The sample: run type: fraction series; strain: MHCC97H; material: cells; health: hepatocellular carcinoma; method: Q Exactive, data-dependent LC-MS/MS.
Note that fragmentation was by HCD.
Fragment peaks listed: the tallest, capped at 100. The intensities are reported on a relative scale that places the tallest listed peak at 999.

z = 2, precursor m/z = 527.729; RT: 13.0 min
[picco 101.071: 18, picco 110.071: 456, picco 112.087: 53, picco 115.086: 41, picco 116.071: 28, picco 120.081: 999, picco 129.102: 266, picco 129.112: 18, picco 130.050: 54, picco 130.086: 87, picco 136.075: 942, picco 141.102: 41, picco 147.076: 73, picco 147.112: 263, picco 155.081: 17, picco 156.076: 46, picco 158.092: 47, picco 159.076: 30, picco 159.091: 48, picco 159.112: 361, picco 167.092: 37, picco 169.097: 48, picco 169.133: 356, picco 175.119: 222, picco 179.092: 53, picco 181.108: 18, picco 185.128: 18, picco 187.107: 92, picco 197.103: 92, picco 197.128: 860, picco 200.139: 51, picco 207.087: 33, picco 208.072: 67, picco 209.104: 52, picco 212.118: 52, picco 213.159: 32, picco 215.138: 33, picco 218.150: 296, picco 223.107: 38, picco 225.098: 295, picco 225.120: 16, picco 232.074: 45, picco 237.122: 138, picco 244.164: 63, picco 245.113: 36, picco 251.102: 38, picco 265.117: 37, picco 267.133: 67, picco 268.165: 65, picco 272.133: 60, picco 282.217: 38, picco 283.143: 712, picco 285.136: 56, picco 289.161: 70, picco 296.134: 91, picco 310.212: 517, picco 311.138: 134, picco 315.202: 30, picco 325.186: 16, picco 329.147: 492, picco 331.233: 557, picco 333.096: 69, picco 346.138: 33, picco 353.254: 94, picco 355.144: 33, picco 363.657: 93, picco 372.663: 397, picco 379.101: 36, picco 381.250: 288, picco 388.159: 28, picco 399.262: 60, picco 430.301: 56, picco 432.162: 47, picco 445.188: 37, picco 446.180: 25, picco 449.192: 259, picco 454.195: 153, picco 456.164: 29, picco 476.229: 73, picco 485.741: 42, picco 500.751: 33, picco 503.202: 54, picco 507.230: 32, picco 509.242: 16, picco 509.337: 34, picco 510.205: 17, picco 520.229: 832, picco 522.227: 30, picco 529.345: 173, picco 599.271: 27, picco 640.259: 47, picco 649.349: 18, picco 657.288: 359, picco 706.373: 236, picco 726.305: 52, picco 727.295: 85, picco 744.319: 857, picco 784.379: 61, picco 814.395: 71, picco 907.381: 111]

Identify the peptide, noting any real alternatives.
FYSHAC[+57.0215]NR
P(correct): 99%

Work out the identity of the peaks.
- H immonium, 110.071
- R-NH3 immonium, 112.087
- F immonium, 120.081
- R immonium, 129.112
- Y immonium, 136.075
- y1-NH3, 158.092
- y1, 175.119
- int HA-CO, 181.108
- int SH-CO, 197.103
- int SH-H2O, 207.087
- int HA, 209.104
- int YS-CO, 223.107
- int SH, 225.098
- int AC[+57.0215], 232.074
- int YS, 251.102
- y2-NH3, 272.133
- a2, 283.143
- y2, 289.161
- int SHA, 296.134
- b2, 311.138
- y5++, 329.147
- y6-H2O++, 363.657
- y6++, 372.663
- int YSH, 388.159
- y3-NH3, 432.162
- y7-H2O++, 445.188
- y3, 449.192
- y7++, 454.195
- int SHAC[+57.0215], 456.164
- y4-NH3, 503.202
- y4, 520.229
- y5-NH3, 640.259
- y5, 657.288
- y6-H2O, 726.305
- y6-NH3, 727.295
- y6, 744.319
- y7, 907.381

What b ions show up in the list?
b2.

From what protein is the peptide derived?
Eukaryotic elongation factor 2 kinase (EEF2K, O00418), residues 309 to 316.

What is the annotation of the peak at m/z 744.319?
m/z 744.319 = y6; the last 6 residues (SHACNR), charge 1+.

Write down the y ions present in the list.
y1, y2, y3, y4, y5, y6 and y7.